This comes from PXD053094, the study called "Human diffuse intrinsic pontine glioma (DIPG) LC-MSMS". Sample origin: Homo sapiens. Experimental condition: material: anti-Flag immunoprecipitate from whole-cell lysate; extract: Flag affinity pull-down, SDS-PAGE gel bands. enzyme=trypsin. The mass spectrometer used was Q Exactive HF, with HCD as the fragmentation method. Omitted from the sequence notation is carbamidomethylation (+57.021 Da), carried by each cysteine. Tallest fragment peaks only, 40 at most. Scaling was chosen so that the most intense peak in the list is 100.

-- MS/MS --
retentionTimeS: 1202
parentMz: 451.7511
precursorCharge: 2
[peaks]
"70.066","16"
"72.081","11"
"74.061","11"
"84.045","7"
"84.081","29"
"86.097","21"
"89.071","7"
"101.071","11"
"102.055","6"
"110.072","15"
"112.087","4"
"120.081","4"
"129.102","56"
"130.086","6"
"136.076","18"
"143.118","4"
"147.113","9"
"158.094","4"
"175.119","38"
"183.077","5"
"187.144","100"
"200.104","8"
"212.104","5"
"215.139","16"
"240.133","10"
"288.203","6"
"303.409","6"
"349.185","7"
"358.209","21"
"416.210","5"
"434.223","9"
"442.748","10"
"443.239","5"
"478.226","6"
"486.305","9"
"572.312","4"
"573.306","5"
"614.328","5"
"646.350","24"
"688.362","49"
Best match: TISDKPNK
Certainty: 95%
Mods: none; Chemical formula: C38H67N11O14; Theoretical neutral mass: 901.4869 Da; Mass error: +0.8 ppm; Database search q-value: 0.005; Protein match: Zinc finger protein 462 (ZNF462, Q96JM2); Residues: 1735-1742; Neutral mass: 901.488 Da
Ion assignments: 147.113 = y1, 358.209 = y3, 486.305 = y4, 688.362 = y6, 215.139 = b2, 129.102 = y1-18, 130.086 = y1-17, 74.061 = a1, 187.144 = a2, 442.748 = prec-18^2, 443.239 = prec-17^2, 212.104 = PN internal, 70.066 = immonium P, 84.081 = immonium K-17, 86.097 = immonium L/I